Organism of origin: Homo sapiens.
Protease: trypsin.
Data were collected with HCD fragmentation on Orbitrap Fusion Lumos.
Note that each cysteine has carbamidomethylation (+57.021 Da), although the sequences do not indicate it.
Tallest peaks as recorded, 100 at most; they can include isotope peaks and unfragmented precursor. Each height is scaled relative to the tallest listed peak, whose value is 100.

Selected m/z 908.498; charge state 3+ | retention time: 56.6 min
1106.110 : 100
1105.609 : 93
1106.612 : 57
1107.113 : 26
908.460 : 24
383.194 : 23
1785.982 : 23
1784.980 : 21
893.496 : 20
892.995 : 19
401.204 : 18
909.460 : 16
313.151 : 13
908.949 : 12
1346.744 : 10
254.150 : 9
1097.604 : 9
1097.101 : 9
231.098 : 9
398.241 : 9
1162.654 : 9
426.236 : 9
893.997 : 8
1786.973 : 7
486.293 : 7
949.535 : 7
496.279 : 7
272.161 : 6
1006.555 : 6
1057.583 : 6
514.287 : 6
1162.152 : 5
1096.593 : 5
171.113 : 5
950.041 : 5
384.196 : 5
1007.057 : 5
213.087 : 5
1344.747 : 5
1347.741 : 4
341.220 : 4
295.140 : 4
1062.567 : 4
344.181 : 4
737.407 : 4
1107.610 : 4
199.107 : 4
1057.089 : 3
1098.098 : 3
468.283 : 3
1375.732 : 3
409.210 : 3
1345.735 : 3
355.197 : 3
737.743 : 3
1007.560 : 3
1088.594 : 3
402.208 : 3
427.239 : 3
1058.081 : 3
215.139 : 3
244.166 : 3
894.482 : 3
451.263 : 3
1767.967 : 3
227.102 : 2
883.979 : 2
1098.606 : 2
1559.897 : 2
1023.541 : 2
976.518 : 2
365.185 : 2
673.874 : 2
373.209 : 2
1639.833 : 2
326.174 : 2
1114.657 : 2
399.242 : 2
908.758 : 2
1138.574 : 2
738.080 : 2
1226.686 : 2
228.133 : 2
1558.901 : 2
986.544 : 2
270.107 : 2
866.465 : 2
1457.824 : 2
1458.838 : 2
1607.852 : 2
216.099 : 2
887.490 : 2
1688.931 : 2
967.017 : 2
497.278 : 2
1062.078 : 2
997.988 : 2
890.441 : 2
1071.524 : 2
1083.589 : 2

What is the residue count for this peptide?
Number of residues: 24.

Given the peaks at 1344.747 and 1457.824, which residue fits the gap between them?
The peaks are 113.077 apart, matching leucine or isoleucine (L/I) with residue mass 113.084.

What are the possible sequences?
GLTEIPTNLPETITEIRLEQNTIK
Assignment confidence: 99%

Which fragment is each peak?
- 1114.66: y9
- 1344.75: y11
- 1457.82: y12
- 1558.90: y13
- 1784.98: y15
- 893.00: y15^2
- 949.54: y16^2
- 1006.56: y17^2
- 1057.09: y18^2
- 1105.61: y19^2
- 1162.15: y20^2
- 171.11: b2
- 272.16: b3
- 401.20: b4
- 514.29: b5
- 1767.97: y15-NH3
- 883.98: y15-H2O^2
- 1096.59: y19-H2O^2
- 1097.10: y19-NH3^2
- 254.15: b3-H2O
- 383.19: b4-H2O
- 496.28: b5-H2O
- 244.17: a3
- 373.21: a4
- 486.29: a5
- 199.11: internal PT
- 213.09: internal TE-H2O
- 215.14: internal LT
- 216.10: internal TN
- 227.10: internal PE
- 228.13: internal NL
- 231.10: internal TE
- 295.14: internal PTN-H2O
- 313.15: internal PTN
- 326.17: internal LTE-H2O
- 344.18: internal LTE
- 426.24: internal IPTN
- 384.20: b4-H2O iso1
- 402.21: b4 iso1
- 427.24: internal IPTN iso1
- 497.28: b5-H2O iso1
- 893.50: y15^2 iso1
- 894.00: y15^2 iso2
- 950.04: y16^2 iso1
- 1007.06: y17^2 iso1
- 1007.56: y17^2 iso2
- 1057.58: y18^2 iso1
- 1058.08: y18^2 iso2
- 1097.60: y19-NH3^2 iso1
- 1098.10: y19-NH3^2 iso2
- 1098.61: y19-NH3^2 iso3
- 1106.11: y19^2 iso1
- 1106.61: y19^2 iso2
- 1107.11: y19^2 iso3
- 1162.65: y20^2 iso1
- 1458.84: y12 iso1
- 1559.90: y13 iso1
- 1785.98: y15 iso1
- 1786.97: y15 iso2

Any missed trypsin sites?
Cleavage was missed after R17, for a total of 1.

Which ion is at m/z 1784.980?
m/z 1784.980 is identified as y15, representing the last 15 residues (PETITEIRLEQNTIK), charge 1+.

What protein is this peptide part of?
Slit homolog 2 protein (SLIT2, O94813), residues 290 to 313.

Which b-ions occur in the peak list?
b2, b3, b4 and b5.